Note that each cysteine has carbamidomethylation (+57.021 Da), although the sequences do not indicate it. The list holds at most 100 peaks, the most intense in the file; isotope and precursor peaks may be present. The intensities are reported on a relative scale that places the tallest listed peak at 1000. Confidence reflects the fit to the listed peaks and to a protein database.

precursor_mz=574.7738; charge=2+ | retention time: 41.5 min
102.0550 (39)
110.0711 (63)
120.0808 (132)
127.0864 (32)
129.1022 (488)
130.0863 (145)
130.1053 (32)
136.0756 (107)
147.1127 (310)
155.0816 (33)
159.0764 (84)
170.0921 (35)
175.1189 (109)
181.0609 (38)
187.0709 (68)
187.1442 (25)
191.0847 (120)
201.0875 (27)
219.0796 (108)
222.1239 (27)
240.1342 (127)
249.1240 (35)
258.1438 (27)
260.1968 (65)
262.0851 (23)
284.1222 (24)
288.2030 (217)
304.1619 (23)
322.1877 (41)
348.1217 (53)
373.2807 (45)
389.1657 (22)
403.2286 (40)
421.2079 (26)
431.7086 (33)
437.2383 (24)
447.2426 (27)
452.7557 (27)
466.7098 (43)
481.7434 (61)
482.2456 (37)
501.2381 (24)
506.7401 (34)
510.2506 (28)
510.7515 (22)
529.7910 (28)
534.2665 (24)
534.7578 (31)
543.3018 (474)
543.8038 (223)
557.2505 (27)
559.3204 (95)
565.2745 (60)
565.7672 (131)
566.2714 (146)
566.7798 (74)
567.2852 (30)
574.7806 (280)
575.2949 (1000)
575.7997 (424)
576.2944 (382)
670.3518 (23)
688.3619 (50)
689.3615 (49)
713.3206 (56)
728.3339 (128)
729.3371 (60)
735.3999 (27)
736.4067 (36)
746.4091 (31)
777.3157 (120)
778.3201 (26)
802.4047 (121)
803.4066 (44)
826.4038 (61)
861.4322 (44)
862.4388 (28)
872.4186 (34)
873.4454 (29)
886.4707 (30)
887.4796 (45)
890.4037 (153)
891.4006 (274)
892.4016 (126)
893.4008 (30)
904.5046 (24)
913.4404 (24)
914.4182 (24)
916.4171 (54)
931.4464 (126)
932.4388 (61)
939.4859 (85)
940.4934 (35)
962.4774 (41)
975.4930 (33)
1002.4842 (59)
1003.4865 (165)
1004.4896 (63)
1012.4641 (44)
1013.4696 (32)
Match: DATDEEKAAAK 90%
Modified residues: none | Calculated mass: 1147.5357 Da | Precursor error: -2.3 ppm | Bond coverage: 4 of 10 | Neutral mass: 1147.533 Da
Assigned peaks: 102.0550 Imm-E; 129.1022 y1-H2O; 130.0863 y1-NH3; 130.1053 y1-H2O iso1; 147.1127 y1; 159.0764 a2; 187.0709 b2; 481.7434 y9++; 482.2456 y9++ iso1; 565.7672 parent-H2O++; 566.2714 parent-NH3++; 746.4091 y7; 861.4322 y8; 862.4388 y8 iso1; 962.4774 y9
Apparently also in the isolation window: EKYYNEFR, charge 2, m/z 574.77; its peaks: 175.1189 y1; 258.1438 b2; 322.1877 y2; 421.2079 b3; 565.2745 y4; 728.3339 y5; 891.4006 y6

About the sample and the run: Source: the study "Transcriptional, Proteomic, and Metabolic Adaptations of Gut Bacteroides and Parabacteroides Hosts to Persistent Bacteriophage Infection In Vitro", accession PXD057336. The digesting enzyme was trypsin. Instrument used: Orbitrap Exploris 480. Fragmentation used: HCD.